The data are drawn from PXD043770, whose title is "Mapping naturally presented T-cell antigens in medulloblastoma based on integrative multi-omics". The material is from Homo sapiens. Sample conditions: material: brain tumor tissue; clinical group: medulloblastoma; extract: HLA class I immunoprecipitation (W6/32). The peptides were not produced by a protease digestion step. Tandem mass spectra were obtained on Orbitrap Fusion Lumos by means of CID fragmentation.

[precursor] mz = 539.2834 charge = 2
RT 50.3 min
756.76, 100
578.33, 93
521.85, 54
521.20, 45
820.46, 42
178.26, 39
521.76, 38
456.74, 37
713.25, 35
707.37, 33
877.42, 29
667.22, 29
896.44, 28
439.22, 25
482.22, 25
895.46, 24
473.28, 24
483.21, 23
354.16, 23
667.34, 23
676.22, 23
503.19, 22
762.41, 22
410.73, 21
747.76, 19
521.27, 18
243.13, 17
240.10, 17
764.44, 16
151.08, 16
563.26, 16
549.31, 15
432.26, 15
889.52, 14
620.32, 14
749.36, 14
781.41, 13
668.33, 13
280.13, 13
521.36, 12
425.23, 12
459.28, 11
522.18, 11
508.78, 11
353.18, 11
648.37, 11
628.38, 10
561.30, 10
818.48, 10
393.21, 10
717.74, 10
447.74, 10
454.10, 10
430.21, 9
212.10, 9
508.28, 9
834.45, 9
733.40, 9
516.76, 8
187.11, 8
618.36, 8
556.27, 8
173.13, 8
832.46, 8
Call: QELEGKLNF - very strong
Modified residues: none | Molecular formula: C48H76N12O16 | Theoretical neutral mass: 1076.5502 Da | Error: +1.9 ppm | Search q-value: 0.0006 | Measured neutral mass: 1076.552 Da | Order taken from the database: Q1-E2, G5-K6
Interpreted peaks: 240.10 (b2-H2O) | 280.13 (y2) | 353.18 (b3-H2O) | 354.16 (b3-NH3) | 393.21 (y3) | 410.73 (y7++) | 447.74 (b8-H2O++) | 456.74 (b8++) | 482.22 (b4-H2O) | 483.21 (b4-NH3) | 561.30 (y5-NH3) | 578.33 (y5) | 667.34 (b6-H2O) | 668.33 (b6-NH3) | 707.37 (y6) | 781.41 (b7-NH3) | 820.46 (y7) | 895.46 (b8-NH3)